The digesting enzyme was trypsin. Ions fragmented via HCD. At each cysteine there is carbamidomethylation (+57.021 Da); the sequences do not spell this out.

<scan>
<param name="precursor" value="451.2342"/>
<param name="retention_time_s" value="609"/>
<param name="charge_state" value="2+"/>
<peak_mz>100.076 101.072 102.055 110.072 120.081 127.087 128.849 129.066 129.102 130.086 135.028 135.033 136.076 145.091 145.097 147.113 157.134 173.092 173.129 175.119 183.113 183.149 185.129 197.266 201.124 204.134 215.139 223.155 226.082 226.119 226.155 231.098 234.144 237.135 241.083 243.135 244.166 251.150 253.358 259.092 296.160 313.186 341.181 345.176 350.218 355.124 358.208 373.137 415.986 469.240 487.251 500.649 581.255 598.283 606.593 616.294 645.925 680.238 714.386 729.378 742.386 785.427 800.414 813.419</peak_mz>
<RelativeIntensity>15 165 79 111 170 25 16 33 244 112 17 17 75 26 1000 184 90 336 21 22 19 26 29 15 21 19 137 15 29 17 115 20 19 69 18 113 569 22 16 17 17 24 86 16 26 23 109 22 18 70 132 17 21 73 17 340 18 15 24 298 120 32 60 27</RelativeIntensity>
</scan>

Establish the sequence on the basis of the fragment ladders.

Taking the precursor at m/z 451.2342 with its charge of 2+, we get a neutral mass of 900.454 Da.

Series: y; read from: C-terminus; start: water plus a proton (19.018):
y1 147.113: +128.095 = K
y2 244.166: +97.053 = P
y3 358.208: +114.042 = N
y4 487.251: +129.043 = E
y5 616.294: +129.043 = E
y6 729.378: +113.084 = L/I
y7 800.414: +71.036 = A
Going from the last y ion to the whole peptide (MH+): 101.05 = T

The peptide matched here is TALEENPK; its mass is calculated as 900.455 Da. The mass differences alone cannot distinguish L from I.

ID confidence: 99%
Ion assignments:
102.055	imm E
129.102	y(1)-H2O
130.086	y(1)-NH3
145.097	a(2)
147.113	y(1)
157.134	AL-CO internal
173.092	b(2)
185.129	AL internal
215.139	LE-CO internal
226.155	y(2)-H2O
231.098	EE-CO internal
241.083	EE-H2O internal
243.135	LE internal
244.166	y(2)
259.092	EE internal
341.181	y(3)-NH3
355.124	EEN-H2O internal
358.208	y(3)
373.137	EEN internal
469.240	y(4)-H2O
487.251	y(4)
598.283	y(5)-H2O
616.294	y(5)
729.378	y(6)
800.414	y(7)